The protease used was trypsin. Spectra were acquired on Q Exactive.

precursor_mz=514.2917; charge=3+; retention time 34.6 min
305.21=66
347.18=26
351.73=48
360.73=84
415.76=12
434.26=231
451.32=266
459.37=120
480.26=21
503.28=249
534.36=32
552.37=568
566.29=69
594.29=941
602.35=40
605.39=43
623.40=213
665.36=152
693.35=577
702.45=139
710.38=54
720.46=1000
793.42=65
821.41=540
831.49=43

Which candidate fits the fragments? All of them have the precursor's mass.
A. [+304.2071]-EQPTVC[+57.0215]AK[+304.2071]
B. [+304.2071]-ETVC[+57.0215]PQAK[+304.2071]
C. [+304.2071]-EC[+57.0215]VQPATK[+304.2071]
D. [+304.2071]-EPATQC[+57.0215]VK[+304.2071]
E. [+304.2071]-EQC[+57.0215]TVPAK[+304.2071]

C

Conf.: near certain, 99%
Peak identities:
m/z 451.32: y1
m/z 552.37: y2
m/z 623.40: y3
m/z 720.46: y4
m/z 360.73: y4^2
m/z 434.26: b1
m/z 594.29: b2
m/z 693.35: b3
m/z 821.41: b4
m/z 534.36: y2-H2O
m/z 605.39: y3-H2O
m/z 702.45: y4-H2O
m/z 351.73: y4-H2O^2
m/z 831.49: y5-NH3
m/z 415.76: y5-H2O^2
m/z 566.29: a2
m/z 665.36: a3
m/z 793.42: a4
m/z 305.21: tag ion